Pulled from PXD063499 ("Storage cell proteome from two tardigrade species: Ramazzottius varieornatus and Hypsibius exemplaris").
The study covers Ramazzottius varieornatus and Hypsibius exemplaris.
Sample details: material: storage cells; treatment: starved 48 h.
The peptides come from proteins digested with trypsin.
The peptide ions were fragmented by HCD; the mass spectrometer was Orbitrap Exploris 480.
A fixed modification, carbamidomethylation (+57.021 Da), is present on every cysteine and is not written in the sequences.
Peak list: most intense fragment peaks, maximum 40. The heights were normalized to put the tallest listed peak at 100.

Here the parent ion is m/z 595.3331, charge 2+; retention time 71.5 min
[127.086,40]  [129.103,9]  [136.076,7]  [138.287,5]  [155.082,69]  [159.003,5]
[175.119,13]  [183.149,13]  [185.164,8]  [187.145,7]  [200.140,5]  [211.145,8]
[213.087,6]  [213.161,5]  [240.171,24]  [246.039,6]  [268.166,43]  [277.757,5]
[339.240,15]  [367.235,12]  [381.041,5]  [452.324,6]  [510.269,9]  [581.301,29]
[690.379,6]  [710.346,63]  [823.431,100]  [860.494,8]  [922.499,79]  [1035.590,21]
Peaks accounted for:
175.119,y1+ +R
510.269,y4+ +ATY
581.301,y5+ +A
710.346,y6+ +E
823.431,y7+ +L
922.499,y8+ +V
1035.590,y9+ +I
155.082,b2+ +GP
268.166,b3+ +I
367.235,b4+ +V
127.086,a2+
240.171,a3+
339.240,a4+
183.149,PI-CO internal
185.164,IV-CO internal
211.145,PI internal
213.161,IV internal
136.076,Y immonium
Proposed peptide: GPIVLEAATYR, 0.99
Modifications: none
Molecular formula: C54H88N14O16
Share of listed intensity explained: 88%
Backbone bonds with an ion: 7 of 10
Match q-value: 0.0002